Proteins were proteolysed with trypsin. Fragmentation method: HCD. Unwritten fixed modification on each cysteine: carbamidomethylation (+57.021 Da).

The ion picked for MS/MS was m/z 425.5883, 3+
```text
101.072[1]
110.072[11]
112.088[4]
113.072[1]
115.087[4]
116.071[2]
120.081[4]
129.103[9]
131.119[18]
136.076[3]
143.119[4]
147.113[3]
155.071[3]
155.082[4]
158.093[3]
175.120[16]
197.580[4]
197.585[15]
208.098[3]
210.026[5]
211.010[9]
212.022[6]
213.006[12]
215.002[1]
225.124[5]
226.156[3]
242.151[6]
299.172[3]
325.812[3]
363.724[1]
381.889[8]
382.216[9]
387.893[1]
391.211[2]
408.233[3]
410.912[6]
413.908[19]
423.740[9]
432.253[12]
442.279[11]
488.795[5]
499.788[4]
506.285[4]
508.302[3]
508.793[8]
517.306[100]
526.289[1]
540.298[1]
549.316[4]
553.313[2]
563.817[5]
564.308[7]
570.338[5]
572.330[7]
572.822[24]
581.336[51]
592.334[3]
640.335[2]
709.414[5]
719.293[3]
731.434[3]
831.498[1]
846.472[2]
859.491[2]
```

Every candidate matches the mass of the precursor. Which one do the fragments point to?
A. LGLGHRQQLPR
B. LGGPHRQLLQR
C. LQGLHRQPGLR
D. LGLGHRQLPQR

It's C: LQGLHRQPGLR. In terms of matched b and y ions, the counts are 2 for A, 3 for B, 11 for C and 2 for D.

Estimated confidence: 0.99
Peak assignments: 101.072 immonium Q, 110.072 immonium H, 112.088 immonium R-NH3, 155.082 int(PG), 158.093 y_1-NH3, 175.120 y_1, 225.124 b_2-NH3, 242.151 b_2, 299.172 b_3, 363.724 y_6(2+), 387.893 y_10(3+), 408.233 b_7-H2O(2+), 423.740 y_7-NH3(2+), 432.253 y_7(2+), 442.279 y_4, 488.795 y_8(2+), 508.793 y_9-NH3(2+), 517.306 y_9(2+), 549.316 b_5, 553.313 y_5-NH3, 570.338 y_5, 572.822 y_10-NH3(2+), 581.336 y_10(2+), 709.414 y_6-NH3, 846.472 y_7-NH3